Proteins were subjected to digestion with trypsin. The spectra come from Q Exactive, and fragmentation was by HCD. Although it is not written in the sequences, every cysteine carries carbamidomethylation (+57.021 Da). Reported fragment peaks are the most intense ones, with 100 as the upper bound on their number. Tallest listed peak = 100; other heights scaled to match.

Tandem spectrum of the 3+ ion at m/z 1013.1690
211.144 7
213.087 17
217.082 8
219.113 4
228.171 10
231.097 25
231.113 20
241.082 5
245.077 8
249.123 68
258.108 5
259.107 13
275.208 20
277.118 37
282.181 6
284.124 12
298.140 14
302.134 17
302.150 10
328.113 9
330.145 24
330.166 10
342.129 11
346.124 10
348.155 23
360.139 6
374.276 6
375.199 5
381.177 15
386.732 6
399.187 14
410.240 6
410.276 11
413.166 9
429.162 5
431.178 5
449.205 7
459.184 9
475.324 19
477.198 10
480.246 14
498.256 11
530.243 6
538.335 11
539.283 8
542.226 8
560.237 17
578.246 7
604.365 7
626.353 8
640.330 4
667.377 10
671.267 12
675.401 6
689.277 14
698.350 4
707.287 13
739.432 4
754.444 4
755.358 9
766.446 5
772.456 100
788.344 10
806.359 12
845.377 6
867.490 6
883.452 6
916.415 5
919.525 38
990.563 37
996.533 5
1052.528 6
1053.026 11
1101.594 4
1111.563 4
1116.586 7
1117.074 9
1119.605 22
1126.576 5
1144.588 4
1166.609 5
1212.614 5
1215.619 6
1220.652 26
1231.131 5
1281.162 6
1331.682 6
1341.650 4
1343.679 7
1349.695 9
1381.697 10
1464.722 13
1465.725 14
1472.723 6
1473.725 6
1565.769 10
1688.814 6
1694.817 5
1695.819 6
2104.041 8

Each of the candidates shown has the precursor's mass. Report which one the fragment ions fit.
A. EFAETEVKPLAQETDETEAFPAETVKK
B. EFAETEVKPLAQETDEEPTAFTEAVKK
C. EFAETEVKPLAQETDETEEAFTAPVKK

(A)
The matched b and y ions number 29 for A, 23 for B and 24 for C.

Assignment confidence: 99%
Annotation: {"int(PL)": 211.144, "int(ET-H2O)": 213.087, "int(TD)": 217.082, "int(FA)": 219.113, "int(VK)": 228.171, "int(ET)": 231.097, "int(DE)": 245.077, "a2+": 249.123, "int(QE)": 258.108, "b2-H2O+": 259.107, "y2+": 275.208, "b2+": 277.118, "int(PLA)": 282.181, "int(AET-H2O)": 284.124, "int(PAE)": 298.140, "int(AET)": 302.134, "int(ETD-H2O)": 328.113, "b3-H2O+": 330.145, "int(TEV)": 330.166, "int(ETE-H2O)": 342.129, "int(ETD)": 346.124, "b3+": 348.155, "int(ETE)": 360.139, "y3+": 374.276, "y7++": 386.732, "int(PAET)": 399.187, "int(PLAQ)": 410.240, "int(KPLA)": 410.276, "int(AETE)": 431.178, "a4+": 449.205, "b4-H2O+": 459.184, "y4+": 475.324, "b4+": 477.198, "int(PAETV)": 498.256, "int(PLAQE)": 539.283, "b5-H2O+": 560.237, "b5+": 578.246, "y5+": 604.365, "int(PAETVK)": 626.353, "int(PLAQET)": 640.330, "y6+": 675.401, "b6-H2O+": 689.277, "b6+": 707.287, "y7-H2O+": 754.444, "y7+": 772.456, "b7-H2O+": 788.344, "b7+": 806.359, "y8+": 919.525, "y9+": 990.563, "y19++": 1052.528, "y19++ 13C": 1053.026, "y10-H2O+": 1101.594, "a10+": 1116.586, "y10+": 1119.605, "b10-H2O+": 1126.576, "b10+": 1144.588, "b11+": 1215.619, "y11+": 1220.652, "y23++": 1281.162, "y12-H2O+": 1331.682, "b12+": 1343.679, "y12+": 1349.695, "y13+": 1464.722, "y13+ 13C": 1465.725, "b13+": 1472.723, "b13+ 13C": 1473.725, "y14+": 1565.769, "b15+": 1688.814, "y15+": 1694.817, "y15+ 13C": 1695.819, "y19+": 2104.041}